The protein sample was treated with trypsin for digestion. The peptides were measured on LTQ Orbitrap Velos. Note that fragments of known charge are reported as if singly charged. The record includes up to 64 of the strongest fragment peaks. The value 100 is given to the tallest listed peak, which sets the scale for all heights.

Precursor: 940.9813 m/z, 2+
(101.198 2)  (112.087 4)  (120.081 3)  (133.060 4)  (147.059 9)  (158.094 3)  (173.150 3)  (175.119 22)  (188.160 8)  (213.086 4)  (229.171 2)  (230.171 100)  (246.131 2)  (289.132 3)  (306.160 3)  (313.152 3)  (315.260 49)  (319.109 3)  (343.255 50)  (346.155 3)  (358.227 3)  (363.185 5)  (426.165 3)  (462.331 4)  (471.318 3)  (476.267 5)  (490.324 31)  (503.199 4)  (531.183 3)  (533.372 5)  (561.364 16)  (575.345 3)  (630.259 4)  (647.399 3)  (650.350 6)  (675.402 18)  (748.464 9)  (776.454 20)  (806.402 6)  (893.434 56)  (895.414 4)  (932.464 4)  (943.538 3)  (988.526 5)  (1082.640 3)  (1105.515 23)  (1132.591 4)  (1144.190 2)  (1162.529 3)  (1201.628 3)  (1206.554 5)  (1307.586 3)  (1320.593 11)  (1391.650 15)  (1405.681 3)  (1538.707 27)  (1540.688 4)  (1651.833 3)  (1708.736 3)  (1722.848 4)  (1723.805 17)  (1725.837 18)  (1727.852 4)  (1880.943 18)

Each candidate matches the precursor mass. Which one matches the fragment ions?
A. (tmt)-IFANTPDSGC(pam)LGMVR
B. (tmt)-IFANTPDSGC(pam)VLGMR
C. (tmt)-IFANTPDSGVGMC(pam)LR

(tmt)-IFANTPDSGC(pam)VLGMR, listed as B.

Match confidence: 99%
What each peak is: 112.087 imm(R-17), 120.081 imm(F), 158.094 y1-17, 175.119 y1, 213.086 int PD, 230.171 tag ion, 289.132 y2-17, 306.160 y2, 313.152 int NTP, 315.260 a1, 319.109 int SGC(pam), 343.255 b1, 346.155 y3-17, 363.185 y3, 462.331 a2, 476.267 y4, 490.324 b2, 533.372 a3, 561.364 b3, 630.259 int PDSGC(pam)V, 675.402 b4, 776.454 b5, 806.402 y7, 893.434 y8, 932.464 prec-17^2, 988.526 b7, 1105.515 y10, 1132.591 b9, 1206.554 y11, 1320.593 y12, 1391.650 y13, 1405.681 b11, 1538.707 y14